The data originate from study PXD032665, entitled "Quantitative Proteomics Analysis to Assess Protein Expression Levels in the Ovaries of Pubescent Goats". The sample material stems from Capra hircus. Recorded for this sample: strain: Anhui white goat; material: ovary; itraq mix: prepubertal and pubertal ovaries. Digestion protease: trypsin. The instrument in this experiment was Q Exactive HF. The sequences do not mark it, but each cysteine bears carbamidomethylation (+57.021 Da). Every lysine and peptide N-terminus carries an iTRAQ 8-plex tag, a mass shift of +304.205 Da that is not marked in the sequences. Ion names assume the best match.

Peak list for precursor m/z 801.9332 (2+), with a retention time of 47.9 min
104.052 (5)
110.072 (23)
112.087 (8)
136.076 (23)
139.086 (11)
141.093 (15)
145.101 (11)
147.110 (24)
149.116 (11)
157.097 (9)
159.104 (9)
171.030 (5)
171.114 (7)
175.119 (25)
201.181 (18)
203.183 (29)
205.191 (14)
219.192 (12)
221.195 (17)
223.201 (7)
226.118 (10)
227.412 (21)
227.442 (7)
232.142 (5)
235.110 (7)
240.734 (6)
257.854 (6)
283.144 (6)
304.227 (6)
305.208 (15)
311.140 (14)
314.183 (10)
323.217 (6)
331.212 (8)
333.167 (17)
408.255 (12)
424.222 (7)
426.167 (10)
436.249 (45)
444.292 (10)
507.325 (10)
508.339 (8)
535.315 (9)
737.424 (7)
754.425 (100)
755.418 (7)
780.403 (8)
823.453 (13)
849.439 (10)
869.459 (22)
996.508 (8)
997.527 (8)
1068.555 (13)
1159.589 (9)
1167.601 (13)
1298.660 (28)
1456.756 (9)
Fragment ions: 175.119 = y1 +R, 232.142 = y2 +G, 331.212 = y3 +V, 444.292 = y4 +I, 754.425 = y6 +FY, 869.459 = y7 +N(deam), 997.527 = y9 +GA, 1068.555 = y10 +A, 1167.601 = y11 +V, 436.249 = b1 +M, 535.315 = b2 +V, 849.439 = b6, 996.508 = b7 +F, 1159.589 = b8 +Y, 314.183 = y3-17, 408.255 = a1, 507.325 = a2, 157.097 = VG internal, 171.114 = VA internal, 283.144 = FY-28 internal, 311.140 = FY internal, 424.222 = FYI internal, 426.167 = N(deam)FY internal, 104.052 = imm. M, 112.087 = imm. R-17, 136.076 = imm. Y
Top candidate: MVAGAN(deam)FYIVGR, near certain
Chemical formula: C66[13C]7H115N18[15N]O19S
Calculated mass: 1601.8543 Da
Precursor mass error: -1.5 ppm
Explained intensity: 51%
Precursor neutral mass: 1601.852 Da
Order taken from the database: G4-A5